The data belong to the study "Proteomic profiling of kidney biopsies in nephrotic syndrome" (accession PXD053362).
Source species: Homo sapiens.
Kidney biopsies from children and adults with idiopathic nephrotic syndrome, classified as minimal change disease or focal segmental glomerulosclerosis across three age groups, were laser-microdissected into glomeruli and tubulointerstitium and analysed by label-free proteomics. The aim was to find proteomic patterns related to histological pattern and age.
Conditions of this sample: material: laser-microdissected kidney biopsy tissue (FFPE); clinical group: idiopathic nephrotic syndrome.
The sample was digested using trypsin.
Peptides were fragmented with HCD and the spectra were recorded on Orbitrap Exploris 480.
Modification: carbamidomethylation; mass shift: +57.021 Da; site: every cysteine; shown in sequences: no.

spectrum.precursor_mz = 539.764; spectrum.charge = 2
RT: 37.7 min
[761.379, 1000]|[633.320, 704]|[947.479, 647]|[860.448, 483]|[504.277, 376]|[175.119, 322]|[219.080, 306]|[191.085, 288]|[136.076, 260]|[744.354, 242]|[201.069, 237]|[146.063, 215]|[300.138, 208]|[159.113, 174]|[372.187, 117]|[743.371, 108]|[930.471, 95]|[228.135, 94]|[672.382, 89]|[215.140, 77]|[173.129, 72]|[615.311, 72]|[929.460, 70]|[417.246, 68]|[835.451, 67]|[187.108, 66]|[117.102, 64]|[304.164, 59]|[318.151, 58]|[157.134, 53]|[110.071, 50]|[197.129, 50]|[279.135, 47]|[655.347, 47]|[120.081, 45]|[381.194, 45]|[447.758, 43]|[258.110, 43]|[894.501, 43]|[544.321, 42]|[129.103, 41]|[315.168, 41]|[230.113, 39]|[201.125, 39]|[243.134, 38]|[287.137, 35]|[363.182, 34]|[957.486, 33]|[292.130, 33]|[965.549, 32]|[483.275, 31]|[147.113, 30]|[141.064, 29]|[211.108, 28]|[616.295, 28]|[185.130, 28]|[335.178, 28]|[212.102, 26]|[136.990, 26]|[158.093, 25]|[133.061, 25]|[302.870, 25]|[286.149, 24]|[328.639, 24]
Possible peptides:
#1 MSVQESLER (confidence 0.99)
PTMs: none | Elemental formula: C43H75N13O17S | Matched intensity: 78% | Bonds covered: 8 of 8 | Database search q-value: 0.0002 | Order not shown by the fragments: none
Assigned peaks: y1 (175.119), y2 (304.164), y3 (417.246), y4 (504.277), y5 (633.320), y6 (761.379), y6++ (381.194), y7 (860.448), y8 (947.479), b2 (219.080), b3 (318.151), y1-NH3 (158.093), y2-H2O (286.149), y2-NH3 (287.137), y5-H2O (615.311), y5-NH3 (616.295), y6-H2O (743.371), y6-NH3 (744.354), y6-H2O++ (372.187), b2-H2O (201.069), b3-H2O (300.138), a2 (191.085), internal-SV-CO (159.113), internal-SL-CO (173.129), internal-SV (187.108), internal-SL (201.125), internal-LE-CO (215.140), internal-VQ (228.135), internal-QE-CO (230.113), internal-LE (243.134), internal-QE (258.110), internal-SVQ (315.168)